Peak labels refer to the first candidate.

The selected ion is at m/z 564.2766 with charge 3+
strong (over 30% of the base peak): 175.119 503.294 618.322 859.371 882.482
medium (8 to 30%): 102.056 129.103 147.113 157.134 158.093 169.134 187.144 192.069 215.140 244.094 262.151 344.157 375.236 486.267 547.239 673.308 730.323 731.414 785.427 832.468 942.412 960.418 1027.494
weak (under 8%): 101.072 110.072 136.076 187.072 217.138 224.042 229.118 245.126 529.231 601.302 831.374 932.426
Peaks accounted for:
| m/z | ion |
|---|---|
| 175.119 | y1 +R |
| 262.151 | y2 +S |
| 375.236 | y3 +I |
| 503.294 | y4 +Q |
| 618.322 | y5 +D |
| 673.308 | b6 |
| 730.323 | b7 +G |
| 859.371 | b8 +E |
| 960.418 | b9 +T |
| 158.093 | y1-NH3 |
| 245.126 | y2-NH3 |
| 486.267 | y4-NH3 |
| 942.412 | b9-H2O |
| 831.374 | a8 |
| 932.426 | a9 |
| 187.072 | internal AD |
| 187.144 | internal TI-CO |
| 215.140 | internal TI |
| 229.118 | internal ID |
| 244.094 | internal DQ |
| 101.072 | immonium Q |
| 102.056 | immonium E |
Best hit: SWRGADGETIDQISR
Confidence: almost certain
Theoretical neutral mass: 1689.8071 Da
Precursor error: +0.5 ppm
Explained intensity: 67%
Cleavages seen: 9 of 14
Protein's organism: Bacillus subtilis

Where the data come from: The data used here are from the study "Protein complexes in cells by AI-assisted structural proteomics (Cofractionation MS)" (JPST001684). The sample was obtained from Bacillus subtilis subsp. subtilis str. 168. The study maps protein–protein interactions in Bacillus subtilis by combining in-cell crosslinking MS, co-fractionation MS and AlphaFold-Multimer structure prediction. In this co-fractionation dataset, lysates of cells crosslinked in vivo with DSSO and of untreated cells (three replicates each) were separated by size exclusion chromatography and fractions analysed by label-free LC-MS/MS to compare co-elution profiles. Sample details: strain: 168. Cleaved with trypsin. Which instrument? Q Exactive.